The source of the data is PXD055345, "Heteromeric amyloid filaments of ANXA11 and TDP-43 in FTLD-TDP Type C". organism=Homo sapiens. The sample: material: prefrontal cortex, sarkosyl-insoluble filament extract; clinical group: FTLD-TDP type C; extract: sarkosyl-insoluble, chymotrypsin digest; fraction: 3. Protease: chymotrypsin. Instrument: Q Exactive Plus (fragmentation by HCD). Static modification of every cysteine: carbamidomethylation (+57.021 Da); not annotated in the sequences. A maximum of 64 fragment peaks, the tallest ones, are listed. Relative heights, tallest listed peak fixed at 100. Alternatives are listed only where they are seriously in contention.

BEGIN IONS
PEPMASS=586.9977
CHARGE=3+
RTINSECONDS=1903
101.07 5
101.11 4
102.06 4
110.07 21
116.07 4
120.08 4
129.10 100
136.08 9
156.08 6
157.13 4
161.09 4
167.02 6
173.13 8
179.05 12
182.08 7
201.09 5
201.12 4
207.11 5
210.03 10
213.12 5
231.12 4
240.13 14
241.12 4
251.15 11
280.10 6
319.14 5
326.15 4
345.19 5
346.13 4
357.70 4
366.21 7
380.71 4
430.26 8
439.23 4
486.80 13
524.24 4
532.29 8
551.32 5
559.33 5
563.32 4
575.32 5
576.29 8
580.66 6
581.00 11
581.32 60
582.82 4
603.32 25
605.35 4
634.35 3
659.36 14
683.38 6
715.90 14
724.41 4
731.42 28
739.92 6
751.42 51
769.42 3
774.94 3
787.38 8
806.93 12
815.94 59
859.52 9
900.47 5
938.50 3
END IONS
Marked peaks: y5 at 532.29, y6 +A at 603.32, y7 +K at 731.42, y7²⁺ at 366.21, y8 +K at 859.52, y8²⁺ at 430.26, y9²⁺ +I at 486.80, y10²⁺ +E at 551.32, y12²⁺ +SE at 659.36, y13²⁺ +L at 715.90, y14²⁺ +A at 751.42, y15²⁺ +E at 815.94, b7 at 787.38, b8 +I at 900.47, y7-NH3²⁺ at 357.70, y15-H2O²⁺ at 806.93, b2-H2O at 240.13, b2-NH3 at 241.12, b4-NH3²⁺ at 213.12, b11-H2O²⁺ at 605.35, a1 at 101.11, prec-H2O³⁺ at 581.00, prec-NH3³⁺ at 581.32, int LS-CO at 173.13, int EA at 201.09, int LS at 201.12, int SEE at 346.13, imm Q at 101.07, imm E at 102.06
Likeliest peptide: KEALSEEIKKAQRTGA [0.99]
Chemical formula: C74H131N23O26; Precursor mass error: +4.4 ppm; Share of listed intensity explained: 57%; Protein match: Guanylate kinase (GUK1, Q16774); Residues: 182-197; Protein's organism: Homo sapiens; Neutral mass: 1757.971 Da; Stretches of unproven order: S5-E6, Q12-A16